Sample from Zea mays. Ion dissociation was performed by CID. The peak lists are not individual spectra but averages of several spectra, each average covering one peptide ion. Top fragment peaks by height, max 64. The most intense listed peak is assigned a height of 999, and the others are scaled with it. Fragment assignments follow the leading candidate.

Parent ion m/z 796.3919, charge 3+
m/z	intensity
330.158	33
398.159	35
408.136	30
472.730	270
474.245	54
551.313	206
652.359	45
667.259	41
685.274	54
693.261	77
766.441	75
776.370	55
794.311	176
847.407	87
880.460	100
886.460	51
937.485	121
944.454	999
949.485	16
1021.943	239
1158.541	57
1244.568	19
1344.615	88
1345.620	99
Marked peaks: {"internal TID": 330.16, "internal PAND": 398.16, "internal YED": 408.14, "y9++": 472.73, "b6+": 551.31, "b7+": 652.36, "y7+": 776.37, "y8+": 847.41, "b9+": 880.46, "b10+": 937.49, "y9+": 944.45, "y11+": 1158.54, "b13+": 1344.62, "b13+ 13C": 1345.62}
Likeliest peptide: SPAPVVTIDGYEDVPANDESALK (fairly high, 90%)
PTMs: none; Elemental formula: C104H163N25O39; Theoretical neutral mass: 2386.1540 Da; Explained intensity: 74%